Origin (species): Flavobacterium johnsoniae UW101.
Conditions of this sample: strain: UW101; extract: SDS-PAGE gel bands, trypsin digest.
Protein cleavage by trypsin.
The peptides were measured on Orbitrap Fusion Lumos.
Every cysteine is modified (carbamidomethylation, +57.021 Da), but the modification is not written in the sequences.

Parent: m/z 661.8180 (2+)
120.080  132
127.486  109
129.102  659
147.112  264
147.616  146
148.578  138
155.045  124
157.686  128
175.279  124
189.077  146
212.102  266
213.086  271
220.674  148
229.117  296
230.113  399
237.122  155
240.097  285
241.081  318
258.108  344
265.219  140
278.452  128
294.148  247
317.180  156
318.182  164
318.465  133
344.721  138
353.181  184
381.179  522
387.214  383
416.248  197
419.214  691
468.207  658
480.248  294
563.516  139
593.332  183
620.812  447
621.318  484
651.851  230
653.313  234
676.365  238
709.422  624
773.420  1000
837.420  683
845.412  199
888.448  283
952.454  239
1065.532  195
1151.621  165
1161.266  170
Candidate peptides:
1. QEIDPM[Oxidation]IVSM[Oxidation]K | 0.99
Modifications: oxidation on M6 and oxidation on M10 | Formula: C55H95N13O20S2 | Theoretical neutral mass: 1321.6258 Da | Precursor mass error: -3.3 ppm | Matched intensity: 64% | Cleavages seen: 8 of 10 | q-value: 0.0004 | Species: Flavobacterium johnsoniae | Neutral mass: 1321.621 Da | Residues the ladder does not order: Q1-E2, P5-M6
Peaks accounted for: 147.11 is y1 | 294.15 is y2 | 381.18 is y3 | 480.25 is y4 | 593.33 is y5 | 837.42 is y7 | 419.21 is y7++ | 952.45 is y8 | 1065.53 is y9 | 258.11 is b2 | 129.10 is y1-H2O | 317.18 is y3-CH4SO | 416.25 is y4-CH4SO | 676.37 is y6-CH4SO | 773.42 is y7-CH4SO | 387.21 is y7-CH4SO++ | 888.45 is y8-CH4SO | 240.10 is b2-H2O | 241.08 is b2-NH3 | 353.18 is b3-H2O | 468.21 is b4-H2O | 230.11 is a2 | 213.09 is int DP | 229.12 is int ID